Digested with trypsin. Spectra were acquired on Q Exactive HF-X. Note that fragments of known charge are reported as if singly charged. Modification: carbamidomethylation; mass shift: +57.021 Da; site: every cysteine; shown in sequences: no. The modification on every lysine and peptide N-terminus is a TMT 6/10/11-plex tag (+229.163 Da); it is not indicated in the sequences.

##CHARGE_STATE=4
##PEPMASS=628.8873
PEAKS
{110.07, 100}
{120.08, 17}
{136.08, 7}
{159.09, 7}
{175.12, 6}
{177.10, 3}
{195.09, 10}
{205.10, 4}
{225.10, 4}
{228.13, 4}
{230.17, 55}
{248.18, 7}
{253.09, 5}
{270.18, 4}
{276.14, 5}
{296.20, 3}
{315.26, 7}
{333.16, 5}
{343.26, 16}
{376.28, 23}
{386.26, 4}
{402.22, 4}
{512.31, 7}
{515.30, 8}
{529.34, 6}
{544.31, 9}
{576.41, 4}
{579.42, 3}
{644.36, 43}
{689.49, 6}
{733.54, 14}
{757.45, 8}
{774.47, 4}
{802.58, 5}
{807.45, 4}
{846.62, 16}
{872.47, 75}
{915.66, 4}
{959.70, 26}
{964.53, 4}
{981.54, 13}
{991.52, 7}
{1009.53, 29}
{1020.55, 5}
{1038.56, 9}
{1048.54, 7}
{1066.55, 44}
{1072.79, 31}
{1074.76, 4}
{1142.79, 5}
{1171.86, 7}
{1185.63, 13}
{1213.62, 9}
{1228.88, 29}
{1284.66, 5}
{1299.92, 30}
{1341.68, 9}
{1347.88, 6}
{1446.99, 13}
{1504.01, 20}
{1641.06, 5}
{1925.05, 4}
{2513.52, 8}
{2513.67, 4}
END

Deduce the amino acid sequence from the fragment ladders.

The precursor has m/z 628.8873 and charge 4+, which gives a neutral mass of 2511.520 Da.

The y series is read from the C-terminus and starts from water plus a proton (19.018):
y1 376.28: +357.26 = K(+229.16)
y2 733.54: +357.26 = K(+229.16)
y3 846.62: +113.08 = L/I
y4 959.70: +113.08 = L/I
y5 1072.79: +113.09 = L/I
y6 1171.86: +99.07 = V
y7 1228.88: +57.02 = G
y8 1299.92: +71.04 = A
y9 1446.99: +147.07 = F
y10 1504.01: +57.02 = G
y11 1641.06: +137.05 = H
Interval from the last y ion to the full peptide (MH+): 871.47 = a gap (residues unknown)

Here is the b series, read from the N-terminus and starting from a proton (1.007):
b1 343.26: +342.25 = L/I with the terminal +229.16
b2 529.34: +186.08 = W
b3 644.36: +115.02 = D
b4 757.45: +113.09 = L/I
b5 872.47: +115.02 = D
b6 1009.53: +137.06 = H
b7 1066.55: +57.02 = G
b8 1213.62: +147.07 = F
b9 1284.66: +71.04 = A
b10 1341.68: +57.02 = G

The peptide in the match is LWDLDHGFAGVILIKK, at 2511.519 Da by calculation. These steps cannot tell L from I.

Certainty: 99%
Explained peaks: imm. H = 110.07, imm. F = 120.08, imm. W = 159.09, int(GF-28) = 177.10, int(HG) = 195.09, int(GF) = 205.10, int(DH-28) = 225.10, int(AGV) = 228.13, whole tag = 230.17, int(DH) = 253.09, int(GVI) = 270.18, int(GFA) = 276.14, a1 = 315.26, int(GFAG) = 333.16, b1 = 343.26, y1 = 376.28, b2 = 529.34, b3 = 644.36, y2 = 733.54, b4 = 757.45, y3 = 846.62, b5 = 872.47, y4 = 959.70, a6 = 981.54, b6-18 = 991.52, b6 = 1009.53, a7 = 1038.56, b7-18 = 1048.54, b7 = 1066.55, y5 = 1072.79, y6 = 1171.86, a8 = 1185.63, b8 = 1213.62, y7 = 1228.88, b9 = 1284.66, y8 = 1299.92, b10 = 1341.68, y9 = 1446.99, y10 = 1504.01, y11 = 1641.06